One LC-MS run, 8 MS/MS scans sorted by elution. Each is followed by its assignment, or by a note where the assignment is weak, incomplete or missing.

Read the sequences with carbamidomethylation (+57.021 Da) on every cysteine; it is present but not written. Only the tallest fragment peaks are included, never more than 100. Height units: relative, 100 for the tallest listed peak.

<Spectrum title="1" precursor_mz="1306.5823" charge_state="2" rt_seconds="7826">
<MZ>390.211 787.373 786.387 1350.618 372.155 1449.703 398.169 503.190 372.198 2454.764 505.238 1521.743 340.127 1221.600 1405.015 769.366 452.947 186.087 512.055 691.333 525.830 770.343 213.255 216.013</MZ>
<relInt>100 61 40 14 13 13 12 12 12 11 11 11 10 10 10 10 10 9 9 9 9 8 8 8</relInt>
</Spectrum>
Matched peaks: 186.087: b(3) | 372.198: y(4)-H2O | 390.211: y(4) | 398.169: internal-PGGAN[+0.9840] | 503.190: b(6)-H2O | 505.238: y(5) | 769.366: y(9)-H2O | 770.343: y(9)-NH3 | 787.373: y(9) | 1221.600: y(13) | 1449.703: y(15)
Likeliest peptide: GGAYGDAGGDAAEAVESFSLPGGAN[+0.9840]GASR (0.90)
Modifications: deamidation on N25
Protein's organism: Chlamydomonas reinhardtii
Measured neutral mass: 2611.150 Da
Stretches of unproven order: G1-A3, Y4-A14, V15-E16, S17-L20, P21-A24, G26-R29

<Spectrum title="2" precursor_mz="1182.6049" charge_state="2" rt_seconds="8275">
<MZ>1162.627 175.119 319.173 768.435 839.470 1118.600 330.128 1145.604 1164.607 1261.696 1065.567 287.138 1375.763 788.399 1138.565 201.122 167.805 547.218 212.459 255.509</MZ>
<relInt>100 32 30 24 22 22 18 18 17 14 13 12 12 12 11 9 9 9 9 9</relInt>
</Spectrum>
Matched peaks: 175.119: y(1) | 201.122: internal-LS | 287.138: b(3) | 330.128: internal-EEA | 547.218: b(5) | 768.435: y(7) | 839.470: y(8) | 1065.567: y(10) | 1138.565: y(21)²⁺ | 1145.604: y(11)-NH3 | 1162.627: y(11) | 1261.696: y(12)
Likeliest peptide: SAQMEEAELLVPPEAPPAQLSR via the M+1 peak (0.90)
Modifications: none
Protein's organism: Chlamydomonas reinhardtii
Measured neutral mass: 2363.195 Da (M+1 peak)
Stretches of unproven order: A2-Q3, M4-E5, E6-L10, P13-E14, P16-S21

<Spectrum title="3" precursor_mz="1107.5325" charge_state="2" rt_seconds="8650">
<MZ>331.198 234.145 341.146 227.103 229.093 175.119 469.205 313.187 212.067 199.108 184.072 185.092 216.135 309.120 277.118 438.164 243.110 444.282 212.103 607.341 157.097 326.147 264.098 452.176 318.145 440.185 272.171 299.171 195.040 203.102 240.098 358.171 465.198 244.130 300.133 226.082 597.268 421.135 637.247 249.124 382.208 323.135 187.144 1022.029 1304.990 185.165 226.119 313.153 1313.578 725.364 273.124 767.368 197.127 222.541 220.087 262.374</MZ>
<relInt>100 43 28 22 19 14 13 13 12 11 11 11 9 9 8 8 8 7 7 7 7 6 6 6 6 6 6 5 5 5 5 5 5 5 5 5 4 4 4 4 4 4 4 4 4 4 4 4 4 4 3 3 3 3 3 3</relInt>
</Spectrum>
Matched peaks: 157.097: internal-PS-CO | 185.092: internal-PS | 199.108: internal-PE-CO | 212.067: b(2)-NH3 | 212.103: internal-NP | 216.135: y(2)-H2O | 227.103: internal-PE | 229.093: b(2) | 234.145: y(2) | 243.110: internal-NQ | 249.124: internal-TF | 277.118: internal-FE | 299.171: internal-QGL | 309.120: b(3)-NH3 | 313.187: y(3)-H2O | 323.135: internal-NPE-H2O | 326.147: b(3) | 331.198: y(3) | 341.146: internal-NPE | 438.164: b(4)-NH3 | 440.185: internal-FEY | 444.282: y(4) | 465.198: internal-STFE | 469.205: internal-PENQ | 607.341: y(5) | 1313.578: b(12)-NH3
Likeliest peptide: NNPENQQGLFSTFEYIPSK via the M+1 peak (0.60) / NNPEN[+0.9840]QQGLFSTFEYIPSK (0.15) / NNPENQQ[+0.9840]GLFSTFEYIPSK (0.05) / something unlisted (0.20)
Either deamidation, or the instrument picked a heavier isotope.
Protein's organism: Chlamydomonas reinhardtii
Measured neutral mass: 2213.050 Da (M+1 peak)

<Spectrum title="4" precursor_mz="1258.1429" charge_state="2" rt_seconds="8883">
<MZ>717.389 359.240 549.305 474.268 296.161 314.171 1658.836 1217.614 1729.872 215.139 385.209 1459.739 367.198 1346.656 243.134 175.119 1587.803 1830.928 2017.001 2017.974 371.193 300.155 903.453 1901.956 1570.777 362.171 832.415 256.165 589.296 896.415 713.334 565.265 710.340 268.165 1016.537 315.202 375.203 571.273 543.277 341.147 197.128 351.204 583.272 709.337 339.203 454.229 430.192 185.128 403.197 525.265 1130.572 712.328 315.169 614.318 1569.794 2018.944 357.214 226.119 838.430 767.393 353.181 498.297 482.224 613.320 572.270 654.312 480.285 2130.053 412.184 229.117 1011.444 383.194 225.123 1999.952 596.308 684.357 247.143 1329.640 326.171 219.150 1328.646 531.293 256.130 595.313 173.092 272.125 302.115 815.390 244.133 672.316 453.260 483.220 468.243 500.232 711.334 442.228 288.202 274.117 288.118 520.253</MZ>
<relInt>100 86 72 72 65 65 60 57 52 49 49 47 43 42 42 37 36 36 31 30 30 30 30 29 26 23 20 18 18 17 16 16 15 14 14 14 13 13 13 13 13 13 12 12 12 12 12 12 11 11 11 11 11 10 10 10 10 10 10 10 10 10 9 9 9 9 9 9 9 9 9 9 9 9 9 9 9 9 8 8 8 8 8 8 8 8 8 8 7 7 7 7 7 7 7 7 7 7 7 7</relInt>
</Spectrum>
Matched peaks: 173.092: internal-AT | 175.119: y(1) | 185.128: internal-IA | 215.139: a(2) | 225.123: b(2)-H2O | 229.117: internal-LD | 243.134: b(2) | 256.165: internal-IAA | 288.118: internal-DAT | 288.202: y(2) | 296.161: b(3)-H2O | 300.155: internal-ALD | 314.171: b(3) | 315.169: internal-SNI | 353.181: internal-QLE-H2O | 357.214: a(4) | 359.240: y(3) | 367.198: b(4)-H2O | 371.193: internal-QLE | 385.209: b(4) | 430.192: internal-ADKD | 442.228: internal-AQLE | 474.268: y(4) | 480.285: b(5)-H2O | 498.297: b(5) | 572.270: y(5)-NH3 | 589.296: y(5) | 595.313: b(6)-H2O | 613.320: b(6) | 684.357: b(7) | 717.389: y(6) | 767.393: b(8)-H2O | 815.390: y(7)-NH3 | 832.415: y(7) | 838.430: b(9)-H2O | 903.453: y(8) | 1016.537: y(9) | 1130.572: y(10) | 1217.614: y(11) | 1328.646: y(12)-H2O | 1329.640: y(12)-NH3 | 1346.656: y(12) | 1459.739: y(13) | 1569.794: y(14)-H2O | 1570.777: y(14)-NH3 | 1587.803: y(14) | 1658.836: y(15) | 1729.872: y(16) | 1830.928: y(17) | 1901.956: y(18) | 1999.952: y(19)-NH3 | 2017.001: y(19) | 2130.053: y(20)
Likeliest peptide: EIAALDATAAQLESNIADKDDALR via the M+1 peak (0.99)
Modifications: none
Protein's organism: Chlamydomonas reinhardtii
Measured neutral mass: 2514.271 Da (M+1 peak)
Stretches of unproven order: E1-I2

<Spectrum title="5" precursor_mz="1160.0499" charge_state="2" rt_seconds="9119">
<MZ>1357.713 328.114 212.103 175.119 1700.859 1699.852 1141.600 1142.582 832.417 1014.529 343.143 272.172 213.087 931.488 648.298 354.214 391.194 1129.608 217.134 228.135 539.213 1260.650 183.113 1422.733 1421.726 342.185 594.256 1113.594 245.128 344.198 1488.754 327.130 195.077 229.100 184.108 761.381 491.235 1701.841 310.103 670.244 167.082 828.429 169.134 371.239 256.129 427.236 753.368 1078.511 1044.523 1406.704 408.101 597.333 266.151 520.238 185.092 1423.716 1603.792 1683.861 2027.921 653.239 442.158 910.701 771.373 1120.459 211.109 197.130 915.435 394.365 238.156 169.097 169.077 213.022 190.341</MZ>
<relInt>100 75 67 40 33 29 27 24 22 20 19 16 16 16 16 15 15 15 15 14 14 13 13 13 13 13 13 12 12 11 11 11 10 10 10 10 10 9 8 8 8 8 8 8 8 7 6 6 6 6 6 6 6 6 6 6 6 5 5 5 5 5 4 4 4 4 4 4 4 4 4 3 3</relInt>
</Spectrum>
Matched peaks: 175.119: y(1) | 211.109: b(2)-NH3 | 228.135: b(2) | 391.194: y(3) | 520.238: y(4) | 648.298: y(5) | 761.381: y(6) | 832.417: y(7) | 931.488: y(8) | 1014.529: y(9)-CH4SO | 1078.511: y(9) | 1113.594: y(10)-CH4SO | 1357.713: y(12)-CH4SO | 1421.726: y(12) | 1422.733: y(12)+i | 1488.754: y(13)-CH4SO | 1699.852: y(15)-CH4SO | 1700.859: y(15)-CH4SO+i
Likeliest peptide: INPDDPNMPFVM[+15.9949]VAIQESER via the M+1 peak (0.90) / INPDDPN[+0.9840]MPFVM[+15.9949]VAIQESER (0.05)
Either deamidation, or the instrument picked a heavier isotope.
Modifications: oxidation on M12
Measured neutral mass: 2318.085 Da (M+1 peak)
Stretches of unproven order: I1-N2, P3-M8, P9-V11, S18-E19

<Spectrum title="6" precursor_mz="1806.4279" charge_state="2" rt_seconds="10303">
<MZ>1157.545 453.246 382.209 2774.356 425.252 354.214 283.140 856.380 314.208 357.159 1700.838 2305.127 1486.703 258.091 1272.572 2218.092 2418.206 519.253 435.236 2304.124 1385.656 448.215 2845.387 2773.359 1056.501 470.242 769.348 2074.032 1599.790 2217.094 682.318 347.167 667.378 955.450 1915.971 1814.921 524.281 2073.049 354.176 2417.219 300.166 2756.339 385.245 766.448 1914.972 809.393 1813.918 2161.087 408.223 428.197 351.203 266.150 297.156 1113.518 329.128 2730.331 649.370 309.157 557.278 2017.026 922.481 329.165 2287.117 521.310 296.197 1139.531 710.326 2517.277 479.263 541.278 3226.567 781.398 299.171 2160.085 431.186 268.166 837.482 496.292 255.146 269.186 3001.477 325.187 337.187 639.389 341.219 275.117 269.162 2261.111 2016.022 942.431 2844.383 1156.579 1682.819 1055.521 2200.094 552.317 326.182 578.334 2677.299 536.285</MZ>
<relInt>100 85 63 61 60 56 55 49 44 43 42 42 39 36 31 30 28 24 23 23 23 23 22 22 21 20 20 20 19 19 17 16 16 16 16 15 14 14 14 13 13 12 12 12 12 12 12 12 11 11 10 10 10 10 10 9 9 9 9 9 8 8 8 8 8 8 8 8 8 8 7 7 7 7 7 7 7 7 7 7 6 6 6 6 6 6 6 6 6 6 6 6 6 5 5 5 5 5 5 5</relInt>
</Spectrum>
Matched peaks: 258.091: internal-PC | 268.166: internal-VAP | 283.140: internal-PGAG | 296.197: b(3)-H2O | 297.156: internal-APGA | 299.171: internal-AGVA | 314.208: b(3) | 325.187: internal-VAPG | 329.128: internal-APC | 347.167: y(3) | 357.159: internal-PCV | 382.209: internal-PGAGV | 385.245: b(4) | 428.197: internal-VAPC | 431.186: y(4)-NH3 | 448.215: y(4) | 453.246: internal-PGAGVA | 470.242: internal-PCVL | 519.253: y(5) | 521.310: b(6)-H2O | 557.278: internal-PCVLS | 649.370: b(8)-H2O | 667.378: b(8) | 682.318: y(6) | 766.448: b(9) | 769.348: y(7) | 837.482: b(10) | 856.380: y(8) | 955.450: y(9) | 1056.501: y(10) | 1139.531: y(11)-H2O | 1157.545: y(11) | 1272.572: y(12) | 1385.656: y(13) | 1486.703: y(14) | 1599.790: y(15) | 1682.819: y(16)-H2O | 1700.838: y(16) | 1813.918: y(17) | 1814.921: y(17)+i | 1914.972: y(18) | 1915.971: y(18)+i | 2016.022: y(19) | 2017.026: y(19)+i | 2073.049: y(20) | 2160.085: y(21) | 2161.087: y(21)+i | 2217.094: y(22) | 2218.092: y(22)+i | 2287.117: y(23)-NH3 | 2304.124: y(23) | 2305.127: y(23)+i | 2417.219: y(24) | 2418.206: y(24)+i | 2756.339: y(27)-NH3 | 2773.359: y(27) | 2774.356: y(27)+i | 2844.383: y(28) | 2845.387: y(28)+i
Likeliest peptide: TLVAPGAGVAPCVLSGSGTTITLTLDTTVSSYATGDR via the M+2 peak (0.99)
Modifications: only the fixed ones
Measured neutral mass: 3610.841 Da (M+2 peak)
Stretches of unproven order: T1-V3, P5-G8, P11-V13, G35-R37

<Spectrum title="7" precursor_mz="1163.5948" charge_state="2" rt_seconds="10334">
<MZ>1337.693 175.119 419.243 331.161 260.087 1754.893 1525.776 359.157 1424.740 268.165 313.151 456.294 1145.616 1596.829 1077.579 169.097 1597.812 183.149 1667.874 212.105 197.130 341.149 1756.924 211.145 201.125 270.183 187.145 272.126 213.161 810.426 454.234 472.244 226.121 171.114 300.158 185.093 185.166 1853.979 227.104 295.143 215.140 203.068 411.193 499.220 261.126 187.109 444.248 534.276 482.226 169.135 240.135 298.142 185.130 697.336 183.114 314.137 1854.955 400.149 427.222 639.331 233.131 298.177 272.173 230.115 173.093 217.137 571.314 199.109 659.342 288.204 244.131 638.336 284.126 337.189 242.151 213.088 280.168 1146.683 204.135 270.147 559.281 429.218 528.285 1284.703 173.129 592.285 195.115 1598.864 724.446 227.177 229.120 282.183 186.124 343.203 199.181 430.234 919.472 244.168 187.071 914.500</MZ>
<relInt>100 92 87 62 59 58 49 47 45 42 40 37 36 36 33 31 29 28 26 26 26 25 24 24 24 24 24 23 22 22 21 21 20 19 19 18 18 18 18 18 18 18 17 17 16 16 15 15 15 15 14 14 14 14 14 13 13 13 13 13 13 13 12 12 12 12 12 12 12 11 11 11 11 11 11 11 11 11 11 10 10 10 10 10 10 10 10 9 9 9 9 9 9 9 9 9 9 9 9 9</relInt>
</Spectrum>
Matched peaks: 175.119: y(1) | 203.068: b(2) | 212.105: internal-SAA-H2O | 226.121: internal-AAT-H2O | 230.115: internal-SAA | 244.131: internal-AAT | 260.087: b(3) | 268.165: internal-PAV | 270.183: internal-GVL | 272.126: internal-DGV | 288.204: y(2) | 331.161: a(4) | 341.149: b(4)-H2O | 359.157: b(4) | 419.243: y(3) | 429.218: internal-PYPA | 444.248: a(5) | 454.234: b(5)-H2O | 472.244: b(5) | 528.285: internal-PYPAV | 534.276: y(4) | 571.314: b(6) | 659.342: internal-PAVLYD | 697.336: y(5) | 810.426: y(6) | 1077.579: y(9) | 1337.693: y(11) | 1424.740: y(12) | 1525.776: y(13) | 1596.829: y(14) | 1667.874: y(15) | 1754.893: y(16) | 1853.979: y(17)
Likeliest peptide: SDGVLVSAATSPYPAVLYDMIR via the M+1 peak (0.99)
Modifications: none
Protein's organism: Chlamydomonas reinhardtii
Measured neutral mass: 2325.175 Da (M+1 peak)
Stretches of unproven order: S1-D2, P12-Y13, P14-V16

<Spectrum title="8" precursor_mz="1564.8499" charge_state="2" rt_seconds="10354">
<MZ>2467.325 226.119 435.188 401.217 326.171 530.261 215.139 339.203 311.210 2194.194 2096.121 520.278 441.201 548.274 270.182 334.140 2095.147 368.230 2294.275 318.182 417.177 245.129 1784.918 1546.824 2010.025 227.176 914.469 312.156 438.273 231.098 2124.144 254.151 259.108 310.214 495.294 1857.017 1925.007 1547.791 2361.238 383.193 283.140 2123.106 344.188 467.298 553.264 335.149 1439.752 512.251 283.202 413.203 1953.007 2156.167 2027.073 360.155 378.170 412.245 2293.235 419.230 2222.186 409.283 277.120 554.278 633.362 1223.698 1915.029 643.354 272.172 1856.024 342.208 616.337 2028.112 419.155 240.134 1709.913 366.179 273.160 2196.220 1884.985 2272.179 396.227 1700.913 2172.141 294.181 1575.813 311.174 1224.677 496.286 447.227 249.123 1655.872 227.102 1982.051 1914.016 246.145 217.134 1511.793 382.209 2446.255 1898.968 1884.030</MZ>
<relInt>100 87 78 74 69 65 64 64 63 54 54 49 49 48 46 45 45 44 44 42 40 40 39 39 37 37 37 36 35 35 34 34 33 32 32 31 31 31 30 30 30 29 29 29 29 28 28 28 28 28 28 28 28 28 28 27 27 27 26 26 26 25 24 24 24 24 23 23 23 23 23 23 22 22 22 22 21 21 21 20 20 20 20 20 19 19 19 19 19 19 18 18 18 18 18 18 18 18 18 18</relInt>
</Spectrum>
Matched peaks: 215.139: b(2) | 246.145: y(3) | 326.171: b(3)-H2O | 344.188: b(3) | 520.278: a(5) | 530.261: b(5)-H2O | 548.274: b(5) | 643.354: b(6)-H2O | 1439.752: y(16)-NH3 | 1856.024: a(17) | 1857.017: y(19) | 1884.030: b(17) | 1914.016: y(20) | 1915.029: y(20)+i | 2156.167: y(22) | 2467.325: y(25)
Likeliest peptide: LTEFGIPVDELGFRPLVTNTSTGPAGLVVGA via the M+1 peak (0.70) / LTEFGIPVDELGFRPLVTN[+0.9840]TSTGPAGLVVGA (0.15) / something unlisted (0.15)
Either deamidation, or the instrument picked a heavier isotope.
Protein's organism: Chlamydomonas reinhardtii
Measured neutral mass: 3127.685 Da (M+1 peak)

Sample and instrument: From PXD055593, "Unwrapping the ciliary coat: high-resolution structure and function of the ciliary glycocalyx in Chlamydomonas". Organism(s): Chlamydomonas reinhardtii. Sample conditions: strain: M32; genotype: wild type; material: isolated cilia. Proteolysis was carried out with trypsin. Run on Q Exactive HF, fragmented with HCD.